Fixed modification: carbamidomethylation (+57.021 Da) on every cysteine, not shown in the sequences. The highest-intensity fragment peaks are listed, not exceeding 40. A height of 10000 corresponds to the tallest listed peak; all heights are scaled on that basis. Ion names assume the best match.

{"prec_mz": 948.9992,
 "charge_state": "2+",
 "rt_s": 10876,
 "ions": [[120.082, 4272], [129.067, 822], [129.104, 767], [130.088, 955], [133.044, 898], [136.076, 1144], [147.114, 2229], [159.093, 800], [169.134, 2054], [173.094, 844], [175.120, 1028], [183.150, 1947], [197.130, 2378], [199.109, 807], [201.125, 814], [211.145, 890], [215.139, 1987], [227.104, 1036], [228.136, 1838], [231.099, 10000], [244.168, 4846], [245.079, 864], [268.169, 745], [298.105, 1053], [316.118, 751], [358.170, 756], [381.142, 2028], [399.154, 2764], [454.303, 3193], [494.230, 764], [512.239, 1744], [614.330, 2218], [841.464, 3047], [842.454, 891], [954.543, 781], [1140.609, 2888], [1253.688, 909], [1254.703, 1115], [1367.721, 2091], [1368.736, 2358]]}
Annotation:
mz,ion
147.114,y1 +K
244.168,y2 +P
454.303,y4 +PL
614.330,y5 +C
841.464,y7 +NL
954.543,y8 +I
1140.609,y10 +N(deam)A
1253.688,y11 +L
1367.721,y12 +N
245.079,b2 +ED
316.118,b3 +A
129.104,y1-H2O
130.088,y1-NH3
298.105,b3-H2O
399.154,b4-H2O
512.239,b5-H2O
173.094,internal AT
183.150,internal PL-CO
197.130,internal TL-H2O
211.145,internal PL
215.139,internal TL
228.136,internal LN
133.044,imm(C(cam))
Suggested sequence: EDATLNLN(deam)AINLCPLPK - 98%
Chemical formula: C82H137N21O28S; Calculated monoisotopic mass: 1895.9663 Da; Intensity explained: 57%; Bond coverage: 11 of 16; Protein: Fructose-bisphosphate aldolase B (ALDOB, P05062); Measured neutral mass: 1895.984 Da; Residues whose order the peaks leave open: E1-D2, T4-L5, N8-A9, N11-L12, P14-L15

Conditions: This sample is of Homo sapiens origin. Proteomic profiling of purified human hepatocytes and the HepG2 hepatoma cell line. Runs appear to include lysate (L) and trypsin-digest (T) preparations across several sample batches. Sample conditions: method: Q Exactive, LC-MS/MS. Fragmentation: HCD.